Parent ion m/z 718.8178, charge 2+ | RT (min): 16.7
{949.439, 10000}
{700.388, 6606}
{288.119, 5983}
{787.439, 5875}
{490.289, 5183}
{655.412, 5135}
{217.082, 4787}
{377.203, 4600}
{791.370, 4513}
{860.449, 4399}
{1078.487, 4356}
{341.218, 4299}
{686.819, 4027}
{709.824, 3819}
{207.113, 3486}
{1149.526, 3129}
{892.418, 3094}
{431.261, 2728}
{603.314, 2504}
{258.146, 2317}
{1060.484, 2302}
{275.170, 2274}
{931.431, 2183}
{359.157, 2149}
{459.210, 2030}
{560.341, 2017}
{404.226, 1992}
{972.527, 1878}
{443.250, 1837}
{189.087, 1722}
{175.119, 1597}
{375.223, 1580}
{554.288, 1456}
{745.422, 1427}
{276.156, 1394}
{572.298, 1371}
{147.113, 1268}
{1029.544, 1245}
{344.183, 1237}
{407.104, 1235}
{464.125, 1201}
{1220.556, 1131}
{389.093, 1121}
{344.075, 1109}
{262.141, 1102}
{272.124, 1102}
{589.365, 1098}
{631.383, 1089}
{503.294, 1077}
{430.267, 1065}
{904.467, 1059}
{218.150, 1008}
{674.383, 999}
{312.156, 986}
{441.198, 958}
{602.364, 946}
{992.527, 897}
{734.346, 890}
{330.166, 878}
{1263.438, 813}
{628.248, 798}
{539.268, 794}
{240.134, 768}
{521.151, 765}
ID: SEAAEGTGMGDGVGAK
ID confidence: 99%
Mods: none
Error: -2.7 ppm
Backbone bonds with an ion: 12 of 15
Neutral mass: 1435.621 Da
Identified fragments: y1+ at 147.113; y2+ at 218.150; y3+ at 275.170; y5+ at 431.261; y7+ at 603.314; y8+ at 734.346; y9+ at 791.370; y10+ at 892.418; y11+ at 949.439; y12+ at 1078.487; y13+ at 1149.526; y14+ at 1220.556; b2+ at 217.082; b3+ at 288.119; b4+ at 359.157; y3-NH3+ at 258.146; y11-H2O+ at 931.431; a2+ at 189.087; int EAA at 272.124

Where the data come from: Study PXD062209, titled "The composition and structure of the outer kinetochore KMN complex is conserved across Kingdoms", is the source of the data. Sample source (organism): Arabidopsis thaliana. Recorded for this sample: material: cell suspension culture; extract: GSrhino affinity purification, on-bead digest. Proteolytic enzyme: trypsin. Instrument used: Q Exactive.